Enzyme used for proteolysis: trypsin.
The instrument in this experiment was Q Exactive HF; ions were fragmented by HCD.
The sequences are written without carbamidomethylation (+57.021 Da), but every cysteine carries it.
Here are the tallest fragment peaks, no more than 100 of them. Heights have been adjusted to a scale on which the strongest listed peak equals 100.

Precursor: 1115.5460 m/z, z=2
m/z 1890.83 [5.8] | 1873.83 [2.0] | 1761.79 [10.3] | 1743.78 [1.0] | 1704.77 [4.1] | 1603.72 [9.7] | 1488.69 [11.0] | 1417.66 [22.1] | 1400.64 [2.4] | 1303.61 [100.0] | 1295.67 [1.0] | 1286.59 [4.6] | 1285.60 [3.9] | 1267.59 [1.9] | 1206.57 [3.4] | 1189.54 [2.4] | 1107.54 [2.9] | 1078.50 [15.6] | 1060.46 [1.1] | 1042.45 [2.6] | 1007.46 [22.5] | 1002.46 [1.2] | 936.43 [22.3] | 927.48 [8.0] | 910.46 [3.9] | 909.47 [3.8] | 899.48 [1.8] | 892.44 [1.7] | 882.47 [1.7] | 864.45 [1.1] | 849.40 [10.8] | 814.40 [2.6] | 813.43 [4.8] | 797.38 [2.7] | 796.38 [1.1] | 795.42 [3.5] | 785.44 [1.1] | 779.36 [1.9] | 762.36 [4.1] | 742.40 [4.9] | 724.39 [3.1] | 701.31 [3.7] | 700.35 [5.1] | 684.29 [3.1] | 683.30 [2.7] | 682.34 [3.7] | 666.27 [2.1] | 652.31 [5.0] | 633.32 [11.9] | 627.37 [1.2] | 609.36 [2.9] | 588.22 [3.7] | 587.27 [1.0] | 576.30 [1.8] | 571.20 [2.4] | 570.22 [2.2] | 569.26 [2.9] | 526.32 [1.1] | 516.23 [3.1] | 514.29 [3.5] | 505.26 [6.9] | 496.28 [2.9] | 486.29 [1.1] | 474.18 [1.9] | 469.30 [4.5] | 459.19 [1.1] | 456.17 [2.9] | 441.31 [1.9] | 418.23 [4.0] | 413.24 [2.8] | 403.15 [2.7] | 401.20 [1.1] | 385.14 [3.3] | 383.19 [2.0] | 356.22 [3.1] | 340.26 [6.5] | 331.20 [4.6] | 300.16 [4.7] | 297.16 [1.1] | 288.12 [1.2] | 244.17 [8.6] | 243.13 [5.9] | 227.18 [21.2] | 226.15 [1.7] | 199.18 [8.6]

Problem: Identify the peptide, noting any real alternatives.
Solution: LLIEGTN[Deamidated]ANPQAASSEGASSSPK
Est. probability: 99%
Other candidates: none found

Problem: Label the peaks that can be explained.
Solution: 244.17 = y2+ +PK; 331.20 = y3+ +S; 418.23 = y4+ +S; 505.26 = y5+ +S; 576.30 = y6+ +A; 633.32 = y7+ +G; 762.36 = y8+ +E; 849.40 = y9+ +S; 936.43 = y10+ +S; 1007.46 = y11+ +A; 1078.50 = y12+ +A; 1206.57 = y13+ +Q; 1303.61 = y14+ +P; 652.31 = y14++; 1417.66 = y15+ +N; 1488.69 = y16+ +A; 1603.72 = y17+ +N[Deamidated]; 1704.77 = y18+ +T; 1761.79 = y19+ +G; 1890.83 = y20+ +E; 1002.46 = y21++ +I; 227.18 = b2+ +LL; 340.26 = b3+ +I; 469.30 = b4+ +E; 526.32 = b5+ +G; 627.37 = b6+ +T; 742.40 = b7+ +N[Deamidated]; 813.43 = b8+ +A; 927.48 = b9+ +N; 226.15 = y2-H2O+; 401.20 = y4-NH3+; 1189.54 = y13-NH3+; 1285.60 = y14-H2O+; 1286.59 = y14-NH3+; 1400.64 = y15-NH3+; 1743.78 = y19-H2O+; 609.36 = b6-H2O+; 724.39 = b7-H2O+; 795.42 = b8-H2O+; 909.47 = b9-H2O+; 199.18 = a2+; 441.31 = a4+; 785.44 = a8+; 899.48 = a9+; 243.13 = internal IE; 288.12 = internal EGT; 297.16 = internal PQA; 300.16 = internal IEG; 356.22 = internal LIE; 403.15 = internal EGTN[Deamidated]; 413.24 = internal LIEG

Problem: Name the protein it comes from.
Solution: Slr1702 protein (slr1702, P73200), residues 212 to 234.

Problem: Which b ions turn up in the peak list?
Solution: b2, b3, b4, b5, b6, b7, b8 and b9.

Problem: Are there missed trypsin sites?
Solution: No site was missed.

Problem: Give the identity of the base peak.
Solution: m/z 1303.61: y14+, the last 14 residues (PQAASSEGASSSPK), charge 1+.